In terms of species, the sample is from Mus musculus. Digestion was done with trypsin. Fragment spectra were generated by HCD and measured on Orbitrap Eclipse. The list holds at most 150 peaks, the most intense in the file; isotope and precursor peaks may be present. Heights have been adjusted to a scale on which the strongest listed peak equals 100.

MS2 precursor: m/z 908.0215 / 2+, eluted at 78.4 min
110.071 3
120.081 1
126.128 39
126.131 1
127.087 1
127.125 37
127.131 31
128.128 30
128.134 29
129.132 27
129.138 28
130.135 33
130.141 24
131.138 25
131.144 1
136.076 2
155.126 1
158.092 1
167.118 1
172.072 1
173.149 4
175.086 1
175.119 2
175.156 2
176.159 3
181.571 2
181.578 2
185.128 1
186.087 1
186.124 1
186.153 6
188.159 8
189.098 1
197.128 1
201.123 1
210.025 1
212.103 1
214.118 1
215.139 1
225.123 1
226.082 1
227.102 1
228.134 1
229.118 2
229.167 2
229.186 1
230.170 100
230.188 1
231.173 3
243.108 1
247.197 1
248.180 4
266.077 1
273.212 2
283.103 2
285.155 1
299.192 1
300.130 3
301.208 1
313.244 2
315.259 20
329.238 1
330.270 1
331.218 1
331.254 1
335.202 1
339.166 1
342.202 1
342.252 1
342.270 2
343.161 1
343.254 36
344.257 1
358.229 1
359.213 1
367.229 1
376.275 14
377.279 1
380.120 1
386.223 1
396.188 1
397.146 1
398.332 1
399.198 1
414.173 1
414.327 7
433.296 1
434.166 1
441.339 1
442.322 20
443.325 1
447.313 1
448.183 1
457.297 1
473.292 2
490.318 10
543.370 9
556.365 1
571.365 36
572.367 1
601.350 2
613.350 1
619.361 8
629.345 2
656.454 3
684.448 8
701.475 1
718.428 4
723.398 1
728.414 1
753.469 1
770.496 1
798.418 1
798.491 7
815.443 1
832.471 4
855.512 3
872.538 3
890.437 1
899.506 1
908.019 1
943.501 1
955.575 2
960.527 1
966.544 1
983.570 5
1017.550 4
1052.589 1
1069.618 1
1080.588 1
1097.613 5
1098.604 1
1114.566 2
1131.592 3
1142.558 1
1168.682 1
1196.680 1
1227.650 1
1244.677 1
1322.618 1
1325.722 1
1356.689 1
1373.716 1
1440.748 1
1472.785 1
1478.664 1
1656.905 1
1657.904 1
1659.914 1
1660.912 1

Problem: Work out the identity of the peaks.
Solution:
* 126.128 = tag reporter
* 126.131 = tag reporter
* 127.125 = tag reporter
* 127.131 = tag reporter
* 128.128 = tag reporter
* 128.134 = tag reporter
* 129.132 = tag reporter
* 129.138 = tag reporter
* 130.135 = tag reporter
* 130.141 = tag reporter
* 131.138 = tag reporter
* 131.144 = tag reporter
* 158.092 = internal GQ-CO
* 172.072 = internal NG
* 186.087 = internal GQ
* 186.124 = internal NV-CO
* 201.123 = internal VE-CO
* 214.118 = internal NV
* 228.134 = internal IN
* 229.118 = internal VE
* 230.170 = cleaved tag
* 231.173 = cleaved tag M+1
* 243.108 = internal QN
* 285.155 = internal ING
* 300.130 = internal NGQ
* 315.259 = a1
* 342.202 = internal VEI
* 343.161 = internal NVE
* 343.254 = b1
* 344.257 = b1 M+1
* 376.275 = y1
* 377.279 = y1 M+1
* 399.198 = internal GQNV
* 414.173 = internal NGQN
* 414.327 = a2
* 442.322 = b2
* 443.325 = b2 M+1
* 473.292 = y2-NH3
* 490.318 = y2
* 543.370 = a3
* 571.365 = b3
* 572.367 = b3 M+1
* 601.350 = y3-H2O
* 619.361 = y3
* 656.454 = a4
* 684.448 = b4
* 718.428 = y4
* 770.496 = a5
* 798.491 = b5
* 815.443 = y5-NH3
* 832.471 = y5
* 855.512 = b6
* 899.506 = precursor-NH3 2+
* 908.019 = precursor 2+
* 943.501 = y6-NH3
* 955.575 = a7
* 960.527 = y6
* 966.544 = b7-NH3
* 983.570 = b7
* 1017.550 = y7
* 1069.618 = a8
* 1080.588 = b8-NH3
* 1097.613 = b8
* 1114.566 = y8-NH3
* 1131.592 = y8
* 1168.682 = a9
* 1196.680 = b9
* 1227.650 = y9-NH3
* 1244.677 = y9
* 1325.722 = b10
* 1356.689 = y10-NH3
* 1373.716 = y10
* 1472.785 = y11

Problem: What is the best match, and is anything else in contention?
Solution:
1. [+229.1629]-LVEINGQNVENK[+229.1629] | 99%

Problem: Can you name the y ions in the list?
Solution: y1, y2, y3, y4, y5, y6, y7, y8, y9, y10 and y11.

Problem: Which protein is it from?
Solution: Unconventional myosin-XVIIIa (Myo18a, Q9JMH9), residues 276 to 287.

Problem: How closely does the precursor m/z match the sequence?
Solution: We calculate m/z 908.0225, so the error is -1.1 ppm.